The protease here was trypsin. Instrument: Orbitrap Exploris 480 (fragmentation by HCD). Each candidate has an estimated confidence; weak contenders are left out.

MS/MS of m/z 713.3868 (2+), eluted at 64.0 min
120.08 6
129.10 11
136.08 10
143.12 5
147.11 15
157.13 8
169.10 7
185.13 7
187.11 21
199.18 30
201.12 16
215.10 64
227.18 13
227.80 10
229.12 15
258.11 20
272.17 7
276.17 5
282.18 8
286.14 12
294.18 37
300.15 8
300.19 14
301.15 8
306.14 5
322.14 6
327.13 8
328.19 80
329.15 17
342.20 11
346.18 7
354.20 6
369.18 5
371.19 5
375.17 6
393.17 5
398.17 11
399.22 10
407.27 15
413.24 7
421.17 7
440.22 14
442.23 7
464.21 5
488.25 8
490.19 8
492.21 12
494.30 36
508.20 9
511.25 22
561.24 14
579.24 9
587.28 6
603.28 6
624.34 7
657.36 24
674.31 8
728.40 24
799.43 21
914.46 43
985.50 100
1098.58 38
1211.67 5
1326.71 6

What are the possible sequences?
1. VDIIADAAYSIFK | confident

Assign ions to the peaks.
120.08 imm. F, 129.10 y1-H2O, 136.08 imm. Y, 147.11 y1, 157.13 internal-IA-CO, 185.13 internal-IA, 187.11 a2, 199.18 internal-II-CO, 201.12 internal-SI, 215.10 b2, 227.18 internal-II, 229.12 internal-DI, 258.11 internal-ADA, 276.17 y2-H2O, 294.18 y2, 300.15 internal-IAD, 300.19 a3, 306.14 internal-AAY, 322.14 internal-AYS, 328.19 b3, 329.15 internal-ADAA, 342.20 internal-DII, 407.27 y3, 413.24 internal-DIIA, 421.17 internal-DAAY, 494.30 y4, 511.25 internal-YSIF, 657.36 y5, 728.40 y6, 799.43 y7, 914.46 y8, 985.50 y9, 1098.58 y10, 1211.67 y11, 1326.71 y12